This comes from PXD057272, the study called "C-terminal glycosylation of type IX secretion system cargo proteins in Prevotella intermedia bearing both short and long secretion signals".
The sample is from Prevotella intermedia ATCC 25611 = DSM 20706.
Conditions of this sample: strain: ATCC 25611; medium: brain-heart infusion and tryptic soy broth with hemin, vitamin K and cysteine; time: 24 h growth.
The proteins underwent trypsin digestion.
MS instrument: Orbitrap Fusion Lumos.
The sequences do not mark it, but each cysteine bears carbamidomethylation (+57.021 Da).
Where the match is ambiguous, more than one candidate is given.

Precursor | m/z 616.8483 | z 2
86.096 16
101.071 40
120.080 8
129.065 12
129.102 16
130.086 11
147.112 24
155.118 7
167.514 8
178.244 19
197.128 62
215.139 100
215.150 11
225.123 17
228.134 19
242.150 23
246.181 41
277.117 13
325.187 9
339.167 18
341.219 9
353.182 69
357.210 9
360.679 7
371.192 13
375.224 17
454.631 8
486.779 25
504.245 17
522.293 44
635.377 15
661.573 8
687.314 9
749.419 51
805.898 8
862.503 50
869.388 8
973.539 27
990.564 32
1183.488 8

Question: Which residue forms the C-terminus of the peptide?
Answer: Lysine, symbol K.

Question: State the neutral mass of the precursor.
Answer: 1231.682 Da, from (m/z − 1.00728) × 2.

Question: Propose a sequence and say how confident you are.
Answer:
* EIQINIFEVK (confidence 0.99)

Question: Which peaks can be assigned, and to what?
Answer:
y1: 147.112
y2: 246.181
y3: 375.224
y4: 522.293
y5: 635.377
y6: 749.419
y7: 862.503
y8: 990.564
b3: 371.192
y1-H2O: 129.102
y1-NH3: 130.086
y3-H2O: 357.210
y8-NH3: 973.539
y8-H2O(2+): 486.779
b2-H2O: 225.123
b3-H2O: 353.182
a2: 215.139
internal IN: 228.134
internal IQ: 242.150
internal FE: 277.117
internal INI: 341.219
internal NIFE: 504.245
imm L/I: 86.096
imm Q: 101.071
imm F: 120.080

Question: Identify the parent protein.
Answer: Small ribosomal subunit protein uS3 (rpsC, A0A1P8JJP2), residues 97 to 106 (shared; other genes: 1).

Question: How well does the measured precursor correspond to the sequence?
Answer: Calculated m/z: 616.8479; error: +0.7 ppm.

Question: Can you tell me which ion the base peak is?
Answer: Ion a2 is the peak at m/z 215.139: the first 2 residues (EI), charge 1+, minus CO.